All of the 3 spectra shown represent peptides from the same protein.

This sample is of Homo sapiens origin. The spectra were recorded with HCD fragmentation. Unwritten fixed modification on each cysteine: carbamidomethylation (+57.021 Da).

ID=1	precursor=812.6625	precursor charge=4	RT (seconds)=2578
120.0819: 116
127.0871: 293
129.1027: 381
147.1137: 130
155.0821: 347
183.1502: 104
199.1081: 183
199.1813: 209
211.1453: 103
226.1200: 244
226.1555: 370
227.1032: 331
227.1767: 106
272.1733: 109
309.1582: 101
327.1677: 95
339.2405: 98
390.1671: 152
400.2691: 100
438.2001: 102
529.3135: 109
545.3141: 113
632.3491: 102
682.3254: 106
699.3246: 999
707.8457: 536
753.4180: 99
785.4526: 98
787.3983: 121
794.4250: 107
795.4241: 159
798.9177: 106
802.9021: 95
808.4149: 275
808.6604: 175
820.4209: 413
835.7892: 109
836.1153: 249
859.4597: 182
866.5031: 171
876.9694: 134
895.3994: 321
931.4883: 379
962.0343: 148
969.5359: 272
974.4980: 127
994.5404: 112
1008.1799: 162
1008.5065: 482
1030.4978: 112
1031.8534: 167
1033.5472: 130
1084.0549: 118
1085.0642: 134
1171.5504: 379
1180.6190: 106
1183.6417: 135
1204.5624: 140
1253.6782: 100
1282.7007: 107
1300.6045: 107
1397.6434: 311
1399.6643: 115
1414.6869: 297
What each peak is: 272.1733 -> y2; 400.2691 -> y3; 529.3135 -> y4; 787.3983 -> y6; 1030.4978 -> y9; 1204.5624 -> y11; 1414.6869 -> y13; 707.8457 -> y13++; 820.4209 -> y15++; 876.9694 -> y16++; 1084.0549 -> y20++; 835.7892 -> y23+++; 859.4597 -> y24+++; 931.4883 -> y26+++; 974.4980 -> y27+++; 1008.1799 -> y28+++; 1031.8534 -> y29+++; 155.0821 -> b2; 226.1200 -> b3; 327.1677 -> b4; 1300.6045 -> y12-NH3; 1397.6434 -> y13-NH3; 699.3246 -> y13-NH3++; 309.1582 -> b4-H2O; 438.2001 -> b5-H2O; 127.0871 -> a2; 808.4149 -> parent-NH3++++; 183.1502 -> int(PL-CO); 199.1813 -> int(LL-CO); 211.1453 -> int(PL); 226.1555 -> int(PK); 227.1767 -> int(LL); 339.2405 -> int(PLK); 808.6604 -> parent-NH3++++ isotope; 1008.5065 -> y28+++ isotope
Peptide call: GPATESEAPLKEDGLLPKPLSSGGEEEEKPR
Probability: 99%
Other possibilities: none in contention

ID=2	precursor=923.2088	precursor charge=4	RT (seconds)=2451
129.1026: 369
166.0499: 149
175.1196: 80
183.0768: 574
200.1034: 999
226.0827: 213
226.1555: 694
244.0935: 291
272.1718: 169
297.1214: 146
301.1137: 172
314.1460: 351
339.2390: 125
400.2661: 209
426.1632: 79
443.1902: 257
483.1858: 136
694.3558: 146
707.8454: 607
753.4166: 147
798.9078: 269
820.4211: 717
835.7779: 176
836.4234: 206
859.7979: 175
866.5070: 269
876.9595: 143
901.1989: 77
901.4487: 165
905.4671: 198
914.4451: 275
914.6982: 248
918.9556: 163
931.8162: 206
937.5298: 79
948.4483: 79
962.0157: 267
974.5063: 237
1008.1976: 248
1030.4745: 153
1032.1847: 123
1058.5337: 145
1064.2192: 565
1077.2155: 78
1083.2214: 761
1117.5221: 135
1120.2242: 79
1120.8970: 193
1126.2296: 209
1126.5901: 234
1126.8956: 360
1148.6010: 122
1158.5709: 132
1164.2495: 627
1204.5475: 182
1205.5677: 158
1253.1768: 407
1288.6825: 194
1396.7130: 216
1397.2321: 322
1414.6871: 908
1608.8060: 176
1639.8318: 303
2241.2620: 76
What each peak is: 175.1196 -> y1; 272.1718 -> y2; 400.2661 -> y3; 1030.4745 -> y9; 1117.5221 -> y10; 1204.5475 -> y11; 1414.6871 -> y13; 707.8454 -> y13++; 1639.8318 -> y15; 820.4211 -> y15++; 876.9595 -> y16++; 962.0157 -> y18++; 1253.1768 -> y23++; 835.7779 -> y23+++; 1288.6825 -> y24++; 1396.7130 -> y26++; 974.5063 -> y27+++; 1008.1976 -> y28+++; 1064.2192 -> y30+++; 1083.2214 -> y31+++; 1126.2296 -> y32+++; 1164.2495 -> y33+++; 200.1034 -> b2; 314.1460 -> b3; 443.1902 -> b4; 183.0768 -> b2-NH3; 297.1214 -> b3-NH3; 426.1632 -> b4-NH3; 483.1858 -> b5-NH3; 918.9556 -> parent-NH3++++; 226.0827 -> int(NE-H2O); 226.1555 -> int(PK); 244.0935 -> int(NE); 301.1137 -> int(NEG); 339.2390 -> int(PLK)
Peptide call: AQNEGPATESEAPLKEDGLLPKPLSSGGEEEEKPR
Probability: 99%
Other possibilities: none in contention

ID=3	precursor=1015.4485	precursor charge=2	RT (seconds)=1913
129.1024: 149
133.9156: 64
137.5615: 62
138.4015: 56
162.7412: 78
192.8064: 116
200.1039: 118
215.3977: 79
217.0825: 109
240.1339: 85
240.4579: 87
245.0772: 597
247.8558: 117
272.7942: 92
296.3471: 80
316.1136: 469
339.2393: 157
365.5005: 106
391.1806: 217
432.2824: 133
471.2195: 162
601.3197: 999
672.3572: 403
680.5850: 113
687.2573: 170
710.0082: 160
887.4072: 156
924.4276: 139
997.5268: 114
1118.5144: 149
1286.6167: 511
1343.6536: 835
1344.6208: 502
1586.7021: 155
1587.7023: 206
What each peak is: 391.1806 -> y3; 601.3197 -> y5; 672.3572 -> y6; 1118.5144 -> y10; 1286.6167 -> y12; 1343.6536 -> y13; 1586.7021 -> y15; 245.0772 -> b2; 316.1136 -> b3; 687.2573 -> b6; 217.0825 -> a2; 200.1039 -> int(AQ); 339.2393 -> int(PLK); 1587.7023 -> y15 isotope
Peptide call: DEAQNEGPATESEAPLKED
Probability: 99%
Other possibilities: none in contention

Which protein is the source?
Cell cycle and apoptosis regulator protein 2 (CCAR2, Q8N163).

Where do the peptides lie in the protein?
DEAQNEGPATESEAPLKED (600-618), AQNEGPATESEAPLKEDGLLPKPLSSGGEEEEKPR (602-636), GPATESEAPLKEDGLLPKPLSSGGEEEEKPR (606-636).

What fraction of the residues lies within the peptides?
In residues: 37 of 923, or 4%.